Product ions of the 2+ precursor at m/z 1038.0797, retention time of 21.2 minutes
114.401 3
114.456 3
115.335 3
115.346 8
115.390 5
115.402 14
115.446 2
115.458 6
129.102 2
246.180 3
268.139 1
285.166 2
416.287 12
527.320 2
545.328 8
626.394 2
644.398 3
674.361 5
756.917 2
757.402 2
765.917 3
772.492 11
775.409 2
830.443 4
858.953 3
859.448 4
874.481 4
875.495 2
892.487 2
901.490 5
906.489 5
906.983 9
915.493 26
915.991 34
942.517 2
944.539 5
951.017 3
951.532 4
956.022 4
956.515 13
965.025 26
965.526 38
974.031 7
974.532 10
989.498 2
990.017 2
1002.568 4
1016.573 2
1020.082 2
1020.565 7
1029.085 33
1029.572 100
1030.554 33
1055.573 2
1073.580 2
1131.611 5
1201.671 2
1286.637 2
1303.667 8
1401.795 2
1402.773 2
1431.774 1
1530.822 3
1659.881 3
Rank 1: QRFLETVKEGDKVEGIVK
Reliability: 0.50
Could also be: QRFLETVKEGDKVEGLVK (confidence 0.50)
Mass alone cannot separate the I and L versions.
Observed mass: 2074.145 Da
Peak assignments, assuming the first: {"246.180": "y2", "416.287": "y4", "644.398": "y6", "772.492": "y7", "944.539": "y9", "1073.580": "y10", "1201.671": "y11", "1401.795": "y13", "974.031": "y17^2+", "285.166": "b2", "545.328": "b4", "674.361": "b5", "775.409": "b6", "874.481": "b7", "1002.568": "b8", "1131.611": "b9", "1303.667": "b11", "1431.774": "b12", "1530.822": "b13", "765.917": "b13^2+", "1659.881": "b14", "830.443": "b14^2+", "858.953": "b15^2+", "915.493": "b16^2+", "965.025": "b17^2+", "129.102": "y1-H2O", "527.320": "y5-H2O", "626.394": "y6-H2O", "1055.573": "y10-H2O", "965.526": "y17-NH3^2+", "268.139": "b2-NH3", "757.402": "b6-H2O", "1286.637": "b11-NH3", "756.917": "b13-H2O^2+", "906.489": "b16-H2O^2+", "906.983": "b16-NH3^2+", "956.022": "b17-H2O^2+", "956.515": "b17-NH3^2+", "1029.085": "precursor-H2O^2+", "1029.572": "precursor-NH3^2+", "859.448": "b15^2+ isotope", "915.991": "b16^2+ isotope", "974.532": "y17^2+ isotope"}

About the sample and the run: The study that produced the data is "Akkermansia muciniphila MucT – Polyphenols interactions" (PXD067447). Taxonomy: Akkermansia muciniphila ATCC BAA-835. Recorded for this sample: strain: MucT (ATCC BAA-835); material: cells; medium: basal medium; treatment: vehicle control; time: 21 h. Enzymatic digestion was performed using trypsin. Spectra were acquired by HCD fragmentation; the instrument was Orbitrap Exploris 480.